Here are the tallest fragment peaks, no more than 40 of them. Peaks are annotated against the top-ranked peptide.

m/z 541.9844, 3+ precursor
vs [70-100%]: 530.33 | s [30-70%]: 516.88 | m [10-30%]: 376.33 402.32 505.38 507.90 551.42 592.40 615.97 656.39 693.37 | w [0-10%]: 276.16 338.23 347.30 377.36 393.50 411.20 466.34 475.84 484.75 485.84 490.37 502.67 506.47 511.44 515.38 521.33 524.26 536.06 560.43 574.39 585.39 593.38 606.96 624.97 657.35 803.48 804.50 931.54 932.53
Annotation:
376.33  y1 +K(tmt)
505.38  y2 +E
592.40  y3 +S
693.37  y4 +T
347.30  y4++
411.20  y5++ +Q
484.75  y6++ +F
585.39  b3 +(tmt)-ELL
656.39  b4 +A
803.48  b5 +F
931.54  b6 +Q
466.34  b6++
516.88  b7++ +T
560.43  b8++ +S
475.84  y6-H2O++
507.90  b7-H2O++
551.42  b8-H2O++
615.97  b9-H2O++
402.32  b5++ or y5-H2O++
536.06  precursor-H2O+++
377.36  y1 M+1
506.47  y2 M+1
593.38  y3 M+1
657.35  b4 M+1
804.50  b5 M+1
932.53  b6 M+1
ID: (tmt)-ELLAFQTSEK(tmt) - 99%
Mods: a TMT 6/10/11-plex tag on the N-terminus and a TMT 6/10/11-plex tag on K10; Elemental formula: C68[13C]8H124N14[15N]2O22; Monoisotopic mass: 1622.9285 Da; Mass error: +1.8 ppm; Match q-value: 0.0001; Order not shown by the fragments: E1-L3

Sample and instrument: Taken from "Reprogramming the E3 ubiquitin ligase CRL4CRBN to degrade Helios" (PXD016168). Sample source (organism): Homo sapiens. Proteins were subjected to digestion with trypsin. Mass spectrometer: Orbitrap Fusion Lumos. Fragmentation method: CID. The fragment scans are low resolution (about ±0.5 m/z).